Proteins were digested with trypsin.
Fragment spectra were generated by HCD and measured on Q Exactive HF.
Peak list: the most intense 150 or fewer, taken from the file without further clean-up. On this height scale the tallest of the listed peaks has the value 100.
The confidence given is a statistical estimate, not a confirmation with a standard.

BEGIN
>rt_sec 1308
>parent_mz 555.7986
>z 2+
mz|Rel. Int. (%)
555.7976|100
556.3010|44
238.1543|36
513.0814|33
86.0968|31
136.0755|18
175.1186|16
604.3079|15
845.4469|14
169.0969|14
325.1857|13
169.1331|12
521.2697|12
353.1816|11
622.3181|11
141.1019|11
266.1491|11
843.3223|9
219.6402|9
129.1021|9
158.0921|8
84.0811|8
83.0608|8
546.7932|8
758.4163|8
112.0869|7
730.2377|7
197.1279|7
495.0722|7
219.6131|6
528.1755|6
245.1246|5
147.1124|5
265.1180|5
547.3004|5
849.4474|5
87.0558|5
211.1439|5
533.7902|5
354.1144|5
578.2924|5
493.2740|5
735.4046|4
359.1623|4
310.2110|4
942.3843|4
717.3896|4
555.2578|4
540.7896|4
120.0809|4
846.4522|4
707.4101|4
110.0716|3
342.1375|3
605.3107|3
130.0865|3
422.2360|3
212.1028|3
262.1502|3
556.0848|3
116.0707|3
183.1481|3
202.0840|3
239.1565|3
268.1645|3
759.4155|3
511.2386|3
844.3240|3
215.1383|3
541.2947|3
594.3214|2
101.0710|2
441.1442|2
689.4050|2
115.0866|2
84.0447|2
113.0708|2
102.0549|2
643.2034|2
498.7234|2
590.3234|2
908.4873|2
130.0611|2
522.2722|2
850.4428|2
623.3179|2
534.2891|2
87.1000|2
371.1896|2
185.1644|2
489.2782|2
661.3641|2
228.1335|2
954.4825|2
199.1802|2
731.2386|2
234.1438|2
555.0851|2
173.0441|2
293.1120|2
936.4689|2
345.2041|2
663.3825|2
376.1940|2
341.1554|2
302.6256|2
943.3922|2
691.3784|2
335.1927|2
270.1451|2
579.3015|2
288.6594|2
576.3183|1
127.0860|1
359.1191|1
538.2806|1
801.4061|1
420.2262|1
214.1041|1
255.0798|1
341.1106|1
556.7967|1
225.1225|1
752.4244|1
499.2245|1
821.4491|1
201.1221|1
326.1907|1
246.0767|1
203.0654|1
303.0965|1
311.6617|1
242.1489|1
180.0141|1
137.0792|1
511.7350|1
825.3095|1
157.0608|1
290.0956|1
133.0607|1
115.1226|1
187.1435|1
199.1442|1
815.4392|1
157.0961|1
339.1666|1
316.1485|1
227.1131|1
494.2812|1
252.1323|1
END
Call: PAPPGLTSQSR
Assignment confidence: almost certain
Modified residues: none | Monoisotopic mass: 1109.5829 Da | Precursor error: -0.2 ppm | Intensity explained: 44% | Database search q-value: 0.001 | Neutral mass: 1109.583 Da | Order not fixed by the main ion series: P1-A2, P4-G5, T7-Q9
Fragment annotation: 84.0447 immonium Q-NH3, 86.0968 immonium L/I, 87.1000 immonium L/I+i, 101.0710 immonium Q, 112.0869 immonium R-NH3, 141.1019 a2, 158.0921 y1-NH3, 169.0969 b2, 175.1186 y1, 238.1543 a3, 239.1565 a3+i, 245.1246 y2-NH3, 252.1323 internal PPG, 262.1502 y2, 266.1491 b3, 268.1645 internal PGL, 420.2262 b5, 546.7932 precursor-H2O²⁺, 555.7976 precursor²⁺, 556.3010 precursor²⁺+i, 578.2924 y5, 691.3784 y6, 821.4491 a9, 845.4469 y8, 846.4522 y8+i, 849.4474 b9, 908.4873 a10, 936.4689 b10